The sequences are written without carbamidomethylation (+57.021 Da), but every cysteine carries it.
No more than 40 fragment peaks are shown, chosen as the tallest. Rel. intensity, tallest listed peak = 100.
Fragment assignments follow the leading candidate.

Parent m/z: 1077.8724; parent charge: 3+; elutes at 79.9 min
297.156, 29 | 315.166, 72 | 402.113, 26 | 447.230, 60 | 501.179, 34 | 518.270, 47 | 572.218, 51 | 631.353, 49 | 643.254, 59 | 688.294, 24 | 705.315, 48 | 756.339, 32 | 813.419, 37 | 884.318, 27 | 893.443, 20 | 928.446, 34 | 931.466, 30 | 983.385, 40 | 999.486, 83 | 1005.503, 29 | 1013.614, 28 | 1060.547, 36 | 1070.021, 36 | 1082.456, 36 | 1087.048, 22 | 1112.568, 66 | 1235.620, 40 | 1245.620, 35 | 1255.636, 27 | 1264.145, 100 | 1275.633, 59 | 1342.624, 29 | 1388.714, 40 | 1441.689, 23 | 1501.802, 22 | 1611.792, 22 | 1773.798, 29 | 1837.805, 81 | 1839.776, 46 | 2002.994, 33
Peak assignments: 297.156 (b(3)-H2O), 315.166 (b(3)), 688.294 (b(6)-NH3), 705.315 (b(6)), 813.419 (y(7)), 928.446 (y(8)), 999.486 (y(9)), 1087.048 (y(20)++), 1112.568 (y(10)), 1255.636 (y(24)-NH3++), 1264.145 (y(24)++), 1275.633 (y(11)), 1388.714 (y(12)), 1501.802 (y(13)), 2002.994 (y(18))
Best candidate: NSIFNEPSGLAVSQNGDILYIADTNNHSIK, 0.90
Modified residues: none | Molecular formula: C140H219N39O49 | Share of listed intensity explained: 42% | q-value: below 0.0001

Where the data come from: The sample under study is from Nasonia vitripennis. The digestion used trypsin. Data were collected on Q Exactive HF.